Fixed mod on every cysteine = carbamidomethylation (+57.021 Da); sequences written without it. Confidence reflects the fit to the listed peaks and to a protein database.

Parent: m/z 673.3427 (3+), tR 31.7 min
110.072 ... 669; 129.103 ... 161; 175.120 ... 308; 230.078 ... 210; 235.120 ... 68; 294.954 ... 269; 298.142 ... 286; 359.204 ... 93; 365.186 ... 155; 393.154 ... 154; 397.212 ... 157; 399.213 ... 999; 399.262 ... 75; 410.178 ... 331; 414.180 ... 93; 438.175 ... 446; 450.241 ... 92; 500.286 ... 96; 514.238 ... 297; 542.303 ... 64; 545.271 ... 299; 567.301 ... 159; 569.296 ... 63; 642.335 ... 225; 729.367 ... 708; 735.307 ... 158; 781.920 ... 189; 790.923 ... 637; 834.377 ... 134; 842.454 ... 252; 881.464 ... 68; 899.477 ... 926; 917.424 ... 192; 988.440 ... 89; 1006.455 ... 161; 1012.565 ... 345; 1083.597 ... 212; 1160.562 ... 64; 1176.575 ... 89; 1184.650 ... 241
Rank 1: DNAHPAEVTALGISKDHSR (prob. 0.99)
Formula: C84H136N28O30
Monoisotopic mass: 2016.9977 Da
Precursor error: +4.2 ppm
Source protein: WD repeat and FYVE domain-containing protein 3 (WDFY3, Q8IZQ1)
Species: Homo sapiens
Fragment assignments: 110.072 (imm H) | 175.120 (y1) | 230.078 (b2) | 235.120 (HP internal) | 298.142 (PAE internal) | 365.186 (y6 2+) | 397.212 (PAEV internal) | 399.213 (y3) | 410.178 (a4) | 438.175 (b4) | 450.241 (y8 2+) | 514.238 (y4) | 542.303 (y10 2+) | 569.296 (PAEVTA internal) | 642.335 (y5) | 729.367 (y6) | 735.307 (b7) | 781.920 (y15-H2O 2+) | 790.923 (y15 2+) | 834.377 (b8) | 842.454 (y7) | 881.464 (y8-H2O) | 899.477 (y8) | 917.424 (b9-H2O) | 988.440 (b10-H2O) | 1006.455 (b10) | 1012.565 (y9) | 1083.597 (y10) | 1176.575 (b12) | 1184.650 (y11)

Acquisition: Organism of origin: Homo sapiens. Peptides were generated by digestion with trypsin. Frag. method: HCD.